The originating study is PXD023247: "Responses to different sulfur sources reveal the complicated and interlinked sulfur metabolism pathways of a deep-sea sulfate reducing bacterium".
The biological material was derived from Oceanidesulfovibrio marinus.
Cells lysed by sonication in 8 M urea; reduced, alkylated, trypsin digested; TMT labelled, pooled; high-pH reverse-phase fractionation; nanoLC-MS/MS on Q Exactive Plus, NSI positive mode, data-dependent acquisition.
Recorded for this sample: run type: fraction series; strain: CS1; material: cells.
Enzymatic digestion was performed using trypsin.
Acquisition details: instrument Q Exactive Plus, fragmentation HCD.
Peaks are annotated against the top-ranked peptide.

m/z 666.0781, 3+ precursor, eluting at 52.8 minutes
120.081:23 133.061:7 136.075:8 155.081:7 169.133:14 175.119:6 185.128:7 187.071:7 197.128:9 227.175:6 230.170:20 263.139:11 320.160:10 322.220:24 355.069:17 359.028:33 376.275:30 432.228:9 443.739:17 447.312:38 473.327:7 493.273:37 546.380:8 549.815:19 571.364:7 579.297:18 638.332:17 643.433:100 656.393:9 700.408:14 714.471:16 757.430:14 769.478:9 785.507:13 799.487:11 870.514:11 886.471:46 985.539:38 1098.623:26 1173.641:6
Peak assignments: 643.43 y4+ | 886.47 b6+ | 985.54 b7+ | 447.31 y2+ | 376.28 y1+ | 1098.62 b8+ | 322.22 y4++ | 230.17 intact tag | 714.47 y5+ | 169.13 PV-CO internal | 700.41 b4+ | 785.51 y6+ | 197.13 PV internal | 546.38 y3+ | 187.07 AD internal | 571.36 b3+ | 185.13 IA internal | 227.18 LI internal
First choice: (+229.16)-EVLEADVLIAAPVAK(+229.16) (prob. 99%)
PTMs: a TMT 6/10/11-plex tag on the N-terminus and a TMT 6/10/11-plex tag on K15
Calculated mass: 1995.2022 Da
Precursor error: +5.2 ppm
Bonds covered: 11 of 14
Order not fixed by the main ion series: E1-L3, A5-D6